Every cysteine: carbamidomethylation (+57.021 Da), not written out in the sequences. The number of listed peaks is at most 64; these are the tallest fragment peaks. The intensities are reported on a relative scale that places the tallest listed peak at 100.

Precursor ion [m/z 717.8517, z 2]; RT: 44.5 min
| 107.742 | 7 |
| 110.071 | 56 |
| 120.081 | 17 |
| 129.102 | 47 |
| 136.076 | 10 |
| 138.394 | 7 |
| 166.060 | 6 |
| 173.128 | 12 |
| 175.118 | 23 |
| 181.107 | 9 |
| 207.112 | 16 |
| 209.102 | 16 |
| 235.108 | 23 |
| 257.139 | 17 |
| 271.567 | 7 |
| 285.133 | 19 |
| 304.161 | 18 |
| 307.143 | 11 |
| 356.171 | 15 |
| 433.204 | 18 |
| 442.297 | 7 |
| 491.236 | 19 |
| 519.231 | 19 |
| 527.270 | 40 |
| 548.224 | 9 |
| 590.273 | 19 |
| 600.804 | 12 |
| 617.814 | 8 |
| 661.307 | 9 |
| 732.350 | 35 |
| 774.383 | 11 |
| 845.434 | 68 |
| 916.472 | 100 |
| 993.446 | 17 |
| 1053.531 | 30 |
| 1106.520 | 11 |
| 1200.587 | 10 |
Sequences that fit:
1. YAFHALALDEER 0.99
Elemental formula: C65H95N17O20
Theoretical neutral mass: 1433.6939 Da
Precursor error: -3.5 ppm
Intensity explained: 82%
Cleavages seen: 10 of 11
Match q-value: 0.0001
Species: Aspergillus brasiliensis
Observed mass: 1433.689 Da
Order not fixed by the main ion series: Y1-A2
Fragment matches:
| 107.742 | 7 | <n/a>
| 110.071 | 56 | <imm(H)>
| 120.081 | 17 | <imm(F)>
| 129.102 | 47 | <n/a>
| 136.076 | 10 | <imm(Y)>
| 138.394 | 7 | <n/a>
| 166.060 | 6 | <n/a>
| 173.128 | 12 | <n/a>
| 175.118 | 23 | <y1>
| 181.107 | 9 | <internal-HA-CO>
| 207.112 | 16 | <a2>
| 209.102 | 16 | <internal-HA>
| 235.108 | 23 | <b2>
| 257.139 | 17 | <internal-FH-CO>
| 271.567 | 7 | <n/a>
| 285.133 | 19 | <internal-FH>
| 304.161 | 18 | <y2>
| 307.143 | 11 | <n/a>
| 356.171 | 15 | <internal-AFH>
| 433.204 | 18 | <y3>
| 442.297 | 7 | <n/a>
| 491.236 | 19 | <a4>
| 519.231 | 19 | <b4>
| 527.270 | 40 | <y9^2>
| 548.224 | 9 | <y4>
| 590.273 | 19 | <b5>
| 600.804 | 12 | <y10^2>
| 617.814 | 8 | <n/a>
| 661.307 | 9 | <y5>
| 732.350 | 35 | <y6>
| 774.383 | 11 | <b7>
| 845.434 | 68 | <y7>
| 916.472 | 100 | <y8>
| 993.446 | 17 | <n/a>
| 1053.531 | 30 | <y9>
| 1106.520 | 11 | <n/a>
| 1200.587 | 10 | <y10>

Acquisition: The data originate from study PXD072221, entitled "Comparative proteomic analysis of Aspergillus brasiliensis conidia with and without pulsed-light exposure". The sample was taken from Aspergillus brasiliensis CBS 101740. Sample details: strain: CBS 101740; material: conidia; treatment: pulsed light; dose: 1.24 J/cm2. Digestion protease: trypsin. MS instrument: Q Exactive HF.